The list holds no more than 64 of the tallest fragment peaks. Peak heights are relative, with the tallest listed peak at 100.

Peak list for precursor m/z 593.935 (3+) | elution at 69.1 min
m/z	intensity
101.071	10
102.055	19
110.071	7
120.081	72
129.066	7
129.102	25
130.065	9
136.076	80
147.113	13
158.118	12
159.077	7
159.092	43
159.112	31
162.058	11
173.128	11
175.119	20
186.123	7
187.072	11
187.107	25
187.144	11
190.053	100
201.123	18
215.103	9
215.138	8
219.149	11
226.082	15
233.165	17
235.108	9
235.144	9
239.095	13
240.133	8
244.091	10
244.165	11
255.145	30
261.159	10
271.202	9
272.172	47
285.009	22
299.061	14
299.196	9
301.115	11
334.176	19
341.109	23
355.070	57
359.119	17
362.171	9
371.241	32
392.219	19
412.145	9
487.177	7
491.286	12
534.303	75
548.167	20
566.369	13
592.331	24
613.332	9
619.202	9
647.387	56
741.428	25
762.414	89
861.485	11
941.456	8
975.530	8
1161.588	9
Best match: [Acetyl]-M[Oxidation]ENDAGENVDLYVPR (high)
Monoisotopic mass: 1778.7781 Da
Explained intensity: 56%
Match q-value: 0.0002
Neutral mass: 1778.783 Da
Assignments:
101.071	10	int(AG-CO)
102.055	19	imm(E)
110.071	7	?
120.081	72	?
129.066	7	int(AG)
129.102	25	?
130.065	9	?
136.076	80	imm(Y)
147.113	13	?
158.118	12	?
159.077	7	int(DA-CO)
159.092	43	?
159.112	31	?
162.058	11	a1
173.128	11	?
175.119	20	y1
186.123	7	y3++
187.072	11	int(DA)
187.107	25	int(VD-CO)
187.144	11	?
190.053	100	b1
201.123	18	?
215.103	9	int(VD)
215.138	8	?
219.149	11	?
226.082	15	int(EN-H2O)
233.165	17	?
235.108	9	?
235.144	9	?
239.095	13	?
240.133	8	?
244.091	10	int(EN)
244.165	11	?
255.145	30	y2-NH3
261.159	10	?
271.202	9	?
272.172	47	y2
285.009	22	?
299.061	14	?
299.196	9	?
301.115	11	int(NDA)
334.176	19	?
341.109	23	int(END-H2O)
355.070	57	?
359.119	17	int(END)
362.171	9	?
371.241	32	y3
392.219	19	?
412.145	9	?
487.177	7	?
491.286	12	?
534.303	75	y4
548.167	20	b4
566.369	13	?
592.331	24	?
613.332	9	?
619.202	9	b5
647.387	56	y5
741.428	25	?
762.414	89	y6
861.485	11	y7
941.456	8	?
975.530	8	y8
1161.588	9	y10

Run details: The biological material was derived from Drosophila melanogaster. The digestion used trypsin. Peptides were fragmented with HCD and the spectra were recorded on Q Exactive.